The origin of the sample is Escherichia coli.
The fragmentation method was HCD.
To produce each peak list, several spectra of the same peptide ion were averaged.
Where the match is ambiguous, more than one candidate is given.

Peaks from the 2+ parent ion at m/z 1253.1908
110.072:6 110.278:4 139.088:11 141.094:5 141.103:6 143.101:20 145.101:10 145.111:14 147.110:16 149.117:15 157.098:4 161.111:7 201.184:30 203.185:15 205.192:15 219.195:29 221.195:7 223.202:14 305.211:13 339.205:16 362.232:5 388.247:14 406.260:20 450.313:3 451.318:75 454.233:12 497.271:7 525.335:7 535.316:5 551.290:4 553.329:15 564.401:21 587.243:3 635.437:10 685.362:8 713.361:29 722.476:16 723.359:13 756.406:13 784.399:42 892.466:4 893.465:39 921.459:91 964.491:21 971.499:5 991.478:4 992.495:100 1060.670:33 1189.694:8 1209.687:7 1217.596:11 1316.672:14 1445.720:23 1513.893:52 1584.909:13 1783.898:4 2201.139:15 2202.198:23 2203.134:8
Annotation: 451.318 y1, 564.401 y2, 635.437 y3, 722.476 y4, 1060.670 y7, 1189.694 y8, 1513.893 y12, 1584.909 y13, 406.260 b1, 553.329 b2, 713.361 b3, 784.399 b4, 921.459 b5, 992.495 b6, 1217.596 b9, 1316.672 b10, 1445.720 b11, 723.359 b11++, 1783.898 b14, 892.466 b14++, 971.499 b16++, 535.316 b2-H2O, 525.335 a2, 685.362 a3, 756.406 a4, 893.465 a5, 964.491 a6, 339.205 internal-PLQ, 454.233 internal-PGAVE, 497.271 internal-PLQSA, 551.290 internal-PGAVEP, 110.072 immonium H, 305.211 cleaved tag
Interpretation: (+304.21)-TFC(+57.02)AHAPGAVEPLQSAIK(+304.21), almost certain
Calculated mass: 2504.3671 Da | Source protein: NADH-quinone oxidoreductase subunit F (nuoF, P31979) | Location: 396-413 | Organism: Escherichia coli